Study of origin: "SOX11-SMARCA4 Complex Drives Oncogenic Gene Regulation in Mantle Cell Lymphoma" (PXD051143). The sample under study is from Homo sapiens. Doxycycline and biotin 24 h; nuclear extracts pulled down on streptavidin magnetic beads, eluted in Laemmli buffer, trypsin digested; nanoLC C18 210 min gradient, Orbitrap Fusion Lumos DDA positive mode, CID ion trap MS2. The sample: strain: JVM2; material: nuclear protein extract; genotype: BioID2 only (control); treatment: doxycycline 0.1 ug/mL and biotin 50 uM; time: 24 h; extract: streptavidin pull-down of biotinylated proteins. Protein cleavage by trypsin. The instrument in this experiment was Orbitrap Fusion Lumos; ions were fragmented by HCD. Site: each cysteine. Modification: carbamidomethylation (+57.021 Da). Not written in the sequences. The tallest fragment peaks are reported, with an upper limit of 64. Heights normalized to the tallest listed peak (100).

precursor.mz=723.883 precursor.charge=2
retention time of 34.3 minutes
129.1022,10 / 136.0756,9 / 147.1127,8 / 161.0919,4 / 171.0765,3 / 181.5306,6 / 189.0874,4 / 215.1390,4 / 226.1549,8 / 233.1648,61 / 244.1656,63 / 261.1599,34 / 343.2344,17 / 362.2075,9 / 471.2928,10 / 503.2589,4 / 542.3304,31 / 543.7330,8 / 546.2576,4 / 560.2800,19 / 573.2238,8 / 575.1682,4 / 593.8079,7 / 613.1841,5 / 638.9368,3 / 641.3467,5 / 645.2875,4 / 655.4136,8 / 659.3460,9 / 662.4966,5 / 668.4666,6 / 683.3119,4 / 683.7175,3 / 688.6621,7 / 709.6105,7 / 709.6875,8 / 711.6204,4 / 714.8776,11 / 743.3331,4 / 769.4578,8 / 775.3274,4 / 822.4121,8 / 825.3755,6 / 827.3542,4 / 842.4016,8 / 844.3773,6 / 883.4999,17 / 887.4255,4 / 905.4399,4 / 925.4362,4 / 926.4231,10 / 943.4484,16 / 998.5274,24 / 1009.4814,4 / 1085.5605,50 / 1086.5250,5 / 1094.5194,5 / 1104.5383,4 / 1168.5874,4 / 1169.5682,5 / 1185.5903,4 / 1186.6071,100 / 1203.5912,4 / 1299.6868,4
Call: FLTSDNNIAQVPK (prob. 99%)
Elemental formula: C64H103N17O21
Intensity explained: 73%
Backbone bonds with an ion: 12 of 12
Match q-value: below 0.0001
Source protein: Protein NPAT (NPAT, Q14207)
Protein's organism: Homo sapiens
Order not fixed by the main ion series: none
Peak identities: 147.1127 = y1 +K, 244.1656 = y2 +P, 343.2344 = y3 +V, 471.2928 = y4 +Q, 542.3304 = y5 +A, 655.4136 = y6 +I, 769.4578 = y7 +N, 883.4999 = y8 +N, 998.5274 = y9 +D, 1085.5605 = y10 +S, 1186.6071 = y11 +T, 593.8079 = y11 2+, 1299.6868 = y12 +L, 261.1599 = b2 +FL, 362.2075 = b3 +T, 905.4399 = b8, 1104.5383 = b10 +AQ, 1203.5912 = b11 +V, 129.1022 = y1-H2O, 226.1549 = y2-H2O, 1168.5874 = y11-H2O, 641.3467 = y12-H2O 2+, 546.2576 = b5-H2O, 775.3274 = b7-NH3, 887.4255 = b8-H2O, 1086.5250 = b10-H2O, 1185.5903 = b11-H2O, 233.1648 = a2, 714.8776 = precursor-H2O 2+, 161.0919 = internal TS-CO, 171.0765 = internal TS-H2O, 189.0874 = internal TS, 215.1390 = internal LT